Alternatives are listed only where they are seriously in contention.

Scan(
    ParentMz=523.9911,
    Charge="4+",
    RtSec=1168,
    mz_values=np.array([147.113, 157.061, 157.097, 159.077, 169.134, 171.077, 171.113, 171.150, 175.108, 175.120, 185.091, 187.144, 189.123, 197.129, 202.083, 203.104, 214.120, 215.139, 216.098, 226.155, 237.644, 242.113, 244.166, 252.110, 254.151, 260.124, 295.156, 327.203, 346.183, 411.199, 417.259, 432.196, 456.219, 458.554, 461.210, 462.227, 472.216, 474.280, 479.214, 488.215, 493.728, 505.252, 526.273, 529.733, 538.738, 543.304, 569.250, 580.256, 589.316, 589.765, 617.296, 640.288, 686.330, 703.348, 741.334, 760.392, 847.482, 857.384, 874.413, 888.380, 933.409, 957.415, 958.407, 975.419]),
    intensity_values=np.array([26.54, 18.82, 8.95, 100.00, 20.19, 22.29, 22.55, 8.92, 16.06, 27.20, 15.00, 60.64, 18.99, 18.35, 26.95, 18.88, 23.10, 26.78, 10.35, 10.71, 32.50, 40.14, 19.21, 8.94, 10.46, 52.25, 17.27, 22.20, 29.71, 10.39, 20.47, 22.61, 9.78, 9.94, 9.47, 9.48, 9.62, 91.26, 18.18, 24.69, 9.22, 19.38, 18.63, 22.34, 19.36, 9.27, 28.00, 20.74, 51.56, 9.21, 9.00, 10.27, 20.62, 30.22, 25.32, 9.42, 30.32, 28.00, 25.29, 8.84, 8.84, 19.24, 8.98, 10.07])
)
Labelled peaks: 147.113 y1+ | 417.259 y4+ | 474.280 y5+ | 237.644 y5++ | 589.316 y6+ | 295.156 y6++ | 703.348 y7+ | 874.413 y9+ | 159.077 b2+ | 686.330 y7-NH3+ | 857.384 y9-NH3+ | 580.256 y12-NH3++ | 493.728 b10-H2O++ | 411.199 int SSVH
Best candidate: ASNSSVHSFSSQGNNN[Deamidated]GGGRK
Match probability: 0.90
Close rivals: nothing close
Molecular formula: C82H129N31O34 | Precursor error: +1.7 ppm | Explained intensity: 34% | Backbone bonds with an ion: 7 of 20 | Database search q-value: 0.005 | Protein: Protein SSD1 (SSD1, P24276) | Position in protein: 318-338 | Protein's organism: Saccharomyces cerevisiae | Order not fixed by the main ion series: A1-S2, N3-Q12, G13-N14, G18-R20

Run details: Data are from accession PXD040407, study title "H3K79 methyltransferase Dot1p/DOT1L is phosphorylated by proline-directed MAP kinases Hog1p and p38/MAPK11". The analysed material came from Saccharomyces cerevisiae. The study maps sites on the H3K79 methyltransferase Dot1p that are phosphorylated by the MAP kinase Hog1p, using in vitro kinase assays with dead-kinase controls (Hog1p-K52R, Hog1p-D144A) to rule out co-purified kinases. This entry holds one run: Dot1p purified from a yeast hog1 slt2 double-knockout strain. Peptides analysed by nano-LC-MS/MS with HCD on an Orbitrap (Q Exactive). Sample details: material: purified Dot1p protein (gel band). Protein digestion was performed with trypsin. The peptides were measured on Q Exactive HF.